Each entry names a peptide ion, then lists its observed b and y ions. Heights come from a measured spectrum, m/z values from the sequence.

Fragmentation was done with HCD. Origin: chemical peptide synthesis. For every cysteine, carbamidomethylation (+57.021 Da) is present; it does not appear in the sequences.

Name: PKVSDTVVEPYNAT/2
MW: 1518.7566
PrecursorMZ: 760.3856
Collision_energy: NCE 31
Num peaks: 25
120.0655 100 y1
191.1026 140 y2
226.1550 230 b2
305.1456 100 y3
325.2234 150 b3
364.2029 10 b7^2
412.2554 50 b4
413.7371 30 b8^2
468.2089 30 y4
478.2584 80 b9^2
526.7848 190 b10^2
527.2824 190 b5
565.2617 519 y5
608.3164 30 b11^2
628.3301 160 b6
665.3379 120 b12^2
694.3043 100 y6
700.8564 180 b13^2
727.3985 470 b7
826.4669 519 b8
955.5095 999 b9
1052.5623 30 b10
1215.6256 230 b11
1329.6685 60 b12
1400.7056 20 b13

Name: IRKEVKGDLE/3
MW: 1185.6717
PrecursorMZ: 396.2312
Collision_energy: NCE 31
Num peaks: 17
148.0604 579 y1
261.1445 20 y2
264.1686 40 b4^2
270.1924 40 b2
313.7029 20 b5^2
377.7503 210 b6^2
398.2874 50 b3
406.2610 120 b7^2
463.7745 999 b8^2
520.3166 659 b9^2
527.3300 140 b4
537.3011 20 y9^2
561.2878 20 y5
626.3984 110 b5
754.4934 100 b6
811.5148 30 b7
926.5418 70 b8

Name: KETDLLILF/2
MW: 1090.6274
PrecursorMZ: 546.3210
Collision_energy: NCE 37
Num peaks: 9
166.0863 649 y1
258.1448 70 b2
279.1703 410 y2
359.1925 60 b3
474.2195 180 b4
587.3035 350 b5
700.3876 999 b6
813.4716 559 b7
926.5557 40 b8

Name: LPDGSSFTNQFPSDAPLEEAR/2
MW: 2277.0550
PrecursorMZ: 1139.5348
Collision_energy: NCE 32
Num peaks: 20
175.1190 60 y1
211.1441 40 b2
246.1561 100 y2
375.1987 60 y3
704.3250 30 b7
714.3781 260 y6
785.4152 460 y7
900.4421 40 y8
919.4156 40 b9
987.4742 100 y9
1047.4741 50 b10
1082.9927 80 y20^2
1084.5270 999 y10
1194.5426 40 b11
1231.5953 430 y11
1359.6539 110 y12
1473.6969 160 y13
1574.7445 180 y14
1721.8130 50 y15
1808.8450 50 y16